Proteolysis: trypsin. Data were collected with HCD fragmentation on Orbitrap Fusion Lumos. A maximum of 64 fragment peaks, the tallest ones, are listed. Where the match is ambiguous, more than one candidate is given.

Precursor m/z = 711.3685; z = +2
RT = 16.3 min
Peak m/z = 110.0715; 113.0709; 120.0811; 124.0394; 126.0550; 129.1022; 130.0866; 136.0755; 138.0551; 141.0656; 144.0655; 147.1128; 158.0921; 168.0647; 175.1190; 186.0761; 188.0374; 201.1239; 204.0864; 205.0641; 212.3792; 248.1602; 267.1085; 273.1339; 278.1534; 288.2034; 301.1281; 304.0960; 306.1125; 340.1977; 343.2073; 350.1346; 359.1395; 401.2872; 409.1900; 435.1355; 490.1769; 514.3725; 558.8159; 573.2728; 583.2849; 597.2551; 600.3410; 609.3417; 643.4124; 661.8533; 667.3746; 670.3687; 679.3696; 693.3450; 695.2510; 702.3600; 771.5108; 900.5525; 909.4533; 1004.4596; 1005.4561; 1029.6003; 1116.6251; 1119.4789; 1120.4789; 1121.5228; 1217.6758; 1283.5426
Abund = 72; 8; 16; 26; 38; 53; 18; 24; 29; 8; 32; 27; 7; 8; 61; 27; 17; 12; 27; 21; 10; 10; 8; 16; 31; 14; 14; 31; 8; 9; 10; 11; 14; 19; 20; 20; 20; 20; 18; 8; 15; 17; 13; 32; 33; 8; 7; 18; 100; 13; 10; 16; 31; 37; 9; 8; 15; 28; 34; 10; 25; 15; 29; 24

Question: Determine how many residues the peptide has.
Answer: 12 residues long.

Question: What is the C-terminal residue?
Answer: R, that is, arginine.

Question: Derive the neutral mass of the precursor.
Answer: It comes to 1420.722 Da, via (m/z − 1.00728) × 2.

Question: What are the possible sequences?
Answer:
  GM[+15.9949]TSEEKEILIR - 0.99

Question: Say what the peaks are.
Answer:
b2-CH4SO: 141.0656
y1-NH3: 158.0921
y1: 175.1190
b2: 205.0641
y2: 288.2034
b3: 306.1125
y3: 401.2872
y4: 514.3725
y9++: 558.8159
y10-H2O++: 600.3410
y10++: 609.3417
y5: 643.4124
prec-CH4SO++: 679.3696
prec-H2O++: 702.3600
y6: 771.5108
y7: 900.5525
y8: 1029.6003
y9: 1116.6251
y10: 1217.6758

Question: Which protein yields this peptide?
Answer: Periostin (POSTN, Q15063), residues 543 to 554.